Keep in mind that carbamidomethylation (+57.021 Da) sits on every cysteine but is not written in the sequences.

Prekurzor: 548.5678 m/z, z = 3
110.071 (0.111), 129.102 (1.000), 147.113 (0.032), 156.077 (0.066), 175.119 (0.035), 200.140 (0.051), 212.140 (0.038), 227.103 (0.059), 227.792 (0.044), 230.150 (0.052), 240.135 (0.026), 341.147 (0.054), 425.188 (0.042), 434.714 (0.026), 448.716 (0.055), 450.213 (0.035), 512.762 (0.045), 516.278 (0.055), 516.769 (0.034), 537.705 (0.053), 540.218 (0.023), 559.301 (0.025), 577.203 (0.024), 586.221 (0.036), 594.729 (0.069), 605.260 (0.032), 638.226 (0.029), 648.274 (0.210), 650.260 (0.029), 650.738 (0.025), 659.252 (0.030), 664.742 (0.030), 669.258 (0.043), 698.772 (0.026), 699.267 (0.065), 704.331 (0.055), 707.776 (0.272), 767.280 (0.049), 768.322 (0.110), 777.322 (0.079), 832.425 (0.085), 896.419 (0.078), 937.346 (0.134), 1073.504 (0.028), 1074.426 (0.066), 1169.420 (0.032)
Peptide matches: {"TKPENHCEPCSER": "very strong, 99%"}
Modified residues: only the fixed ones
Formula: C64H102N22O25S2
Calculated monoisotopic mass: 1642.6828 Da
Precursor mass error: -0.7 ppm
Bond coverage: 8 of 12
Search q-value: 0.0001
Taxon: Mus musculus
Peak assignments:
110.071 (0.111) (immonium H), 129.102 (1.000) (n/a), 147.113 (0.032) (n/a), 156.077 (0.066) (n/a), 175.119 (0.035) (y1), 200.140 (0.051) (n/a), 212.140 (0.038) (b2-H2O), 227.103 (0.059) (n/a), 227.792 (0.044) (n/a), 230.150 (0.052) (b2), 240.135 (0.026) (n/a), 341.147 (0.054) (internal-PEN), 425.188 (0.042) (b7-H2O++), 434.714 (0.026) (n/a), 448.716 (0.055) (n/a), 450.213 (0.035) (n/a), 512.762 (0.045) (n/a), 516.278 (0.055) (n/a), 516.769 (0.034) (n/a), 537.705 (0.053) (y8++), 540.218 (0.023) (n/a), 559.301 (0.025) (n/a), 577.203 (0.024) (n/a), 586.221 (0.036) (y9-NH3++), 594.729 (0.069) (y9++), 605.260 (0.032) (n/a), 638.226 (0.029) (n/a), 648.274 (0.210) (y5), 650.260 (0.029) (n/a), 650.738 (0.025) (y10-NH3++), 659.252 (0.030) (y10++), 664.742 (0.030) (n/a), 669.258 (0.043) (n/a), 698.772 (0.026) (y11-H2O++), 699.267 (0.065) (y11-NH3++), 704.331 (0.055) (n/a), 707.776 (0.272) (y11++), 767.280 (0.049) (internal-PENHCE), 768.322 (0.110) (n/a), 777.322 (0.079) (y6), 832.425 (0.085) (n/a), 896.419 (0.078) (n/a), 937.346 (0.134) (y7), 1073.504 (0.028) (n/a), 1074.426 (0.066) (n/a), 1169.420 (0.032) (n/a)
Apparently also in the isolation window: AKKVEDMM[Oxidation]K, charge 2, m/z 548.28; its peaks: 147.11 (y1), 200.14 (b2), 540.22 (y4), 669.26 (y5), 768.32 (y6), 896.42 (y7)

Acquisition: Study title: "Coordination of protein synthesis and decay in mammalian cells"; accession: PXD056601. Species sampled: Mus musculus. Enzymatic digestion was performed using trypsin. The instrument was Orbitrap Exploris 480, and the fragmentation method was HCD.